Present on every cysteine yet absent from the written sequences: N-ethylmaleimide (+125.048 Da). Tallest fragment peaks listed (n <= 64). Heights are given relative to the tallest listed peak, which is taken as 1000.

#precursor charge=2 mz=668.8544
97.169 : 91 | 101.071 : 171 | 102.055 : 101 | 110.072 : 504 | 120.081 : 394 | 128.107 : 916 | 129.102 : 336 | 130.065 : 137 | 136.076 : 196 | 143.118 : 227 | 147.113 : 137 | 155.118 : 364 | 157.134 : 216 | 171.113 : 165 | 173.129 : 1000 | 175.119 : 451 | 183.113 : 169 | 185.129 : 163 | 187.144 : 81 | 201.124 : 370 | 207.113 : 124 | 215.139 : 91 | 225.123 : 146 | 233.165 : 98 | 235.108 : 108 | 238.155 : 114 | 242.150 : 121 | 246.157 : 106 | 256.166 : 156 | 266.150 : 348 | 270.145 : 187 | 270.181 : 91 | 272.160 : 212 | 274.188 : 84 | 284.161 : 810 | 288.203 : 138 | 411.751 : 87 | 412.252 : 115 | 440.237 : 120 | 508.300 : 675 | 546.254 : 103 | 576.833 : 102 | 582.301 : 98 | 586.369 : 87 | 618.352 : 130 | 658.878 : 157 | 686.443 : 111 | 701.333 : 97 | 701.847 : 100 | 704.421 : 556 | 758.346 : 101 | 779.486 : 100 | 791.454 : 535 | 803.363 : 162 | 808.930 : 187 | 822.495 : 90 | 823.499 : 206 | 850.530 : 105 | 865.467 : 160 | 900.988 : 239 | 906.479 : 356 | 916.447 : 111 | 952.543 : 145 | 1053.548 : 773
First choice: [Acetyl]-LQFDSPVPHVR
Estimated confidence: likely, 80%
Measured neutral mass: 1335.694 Da
Annotation: 101.071 imm Q; 110.072 imm H; 120.081 imm F; 128.107 a1; 175.119 y1; 256.166 a2; 266.150 b2-H2O; 274.188 y2; 284.161 b2; 508.300 y4; 546.254 b4; 582.301 y10-H2O^2+; 704.421 y6; 791.454 y7; 906.479 y8; 1053.548 y9

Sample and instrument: The sample was obtained from Drosophila melanogaster. Sample conditions: strain: S2R+; material: cells; genotype: control knockdown (lacZ dsRNA). Digestion: trypsin. Acquired on Q Exactive Plus with HCD.